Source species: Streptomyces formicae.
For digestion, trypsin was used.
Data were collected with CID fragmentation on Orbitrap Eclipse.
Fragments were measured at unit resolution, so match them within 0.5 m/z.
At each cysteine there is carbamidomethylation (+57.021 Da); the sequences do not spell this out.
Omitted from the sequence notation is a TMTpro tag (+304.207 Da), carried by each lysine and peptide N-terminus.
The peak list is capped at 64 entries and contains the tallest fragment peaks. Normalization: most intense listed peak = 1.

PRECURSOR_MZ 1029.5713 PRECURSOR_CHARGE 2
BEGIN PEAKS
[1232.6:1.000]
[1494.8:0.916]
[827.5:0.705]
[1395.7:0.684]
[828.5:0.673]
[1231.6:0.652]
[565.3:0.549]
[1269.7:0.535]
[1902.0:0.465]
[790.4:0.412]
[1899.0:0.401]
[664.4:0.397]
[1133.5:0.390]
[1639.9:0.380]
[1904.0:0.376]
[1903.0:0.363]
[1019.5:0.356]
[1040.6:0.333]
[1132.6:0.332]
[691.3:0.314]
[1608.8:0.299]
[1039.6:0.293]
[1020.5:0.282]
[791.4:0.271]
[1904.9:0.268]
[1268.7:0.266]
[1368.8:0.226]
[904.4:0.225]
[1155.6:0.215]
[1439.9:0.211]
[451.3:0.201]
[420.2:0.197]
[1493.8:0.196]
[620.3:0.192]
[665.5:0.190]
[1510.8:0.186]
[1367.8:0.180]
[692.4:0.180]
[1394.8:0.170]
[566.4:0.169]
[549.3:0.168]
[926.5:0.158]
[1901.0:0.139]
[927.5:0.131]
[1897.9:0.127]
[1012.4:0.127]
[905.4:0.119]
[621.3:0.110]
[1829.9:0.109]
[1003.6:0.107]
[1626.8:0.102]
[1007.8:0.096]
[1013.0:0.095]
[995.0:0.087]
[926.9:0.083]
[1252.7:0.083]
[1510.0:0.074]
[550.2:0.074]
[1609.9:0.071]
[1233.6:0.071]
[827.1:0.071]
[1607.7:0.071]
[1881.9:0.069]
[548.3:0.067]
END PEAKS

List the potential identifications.
DEAAVNDLVYVNK, probability 99%

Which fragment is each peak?
mz,ion
420.2,b(1)
451.3,y(1)
548.3,y(2)-NH3
549.3,b(2)
550.2,b(2) isotope
565.3,y(2)
566.4,y(2) isotope
620.3,b(3)
664.4,y(3)
665.5,y(3) isotope
691.3,b(4)
692.4,b(4) isotope
790.4,b(5)
791.4,b(5) isotope
827.5,y(4)
904.4,b(6)
905.4,b(6) isotope
926.5,y(5)
1019.5,b(7)
1039.6,y(6)
1132.6,b(8)
1231.6,b(9)
1268.7,y(8)
1367.8,y(9)
1394.8,b(10)
1493.8,b(11)
1510.0,y(11)
1607.7,b(12)

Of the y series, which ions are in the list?
y1, y2, y3, y4, y5, y6, y8, y9 and y11.

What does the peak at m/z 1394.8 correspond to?
m/z 1394.8 represents b(10), namely the first 10 residues (DEAAVNDLVY), charge 1+.

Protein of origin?
Knr4/Smi1-like domain-containing protein (KY5_3320c, A0A291Q9U5), residues 215 to 227.

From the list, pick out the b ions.
b1, b2, b3, b4, b5, b6, b7, b8, b9, b10, b11 and b12.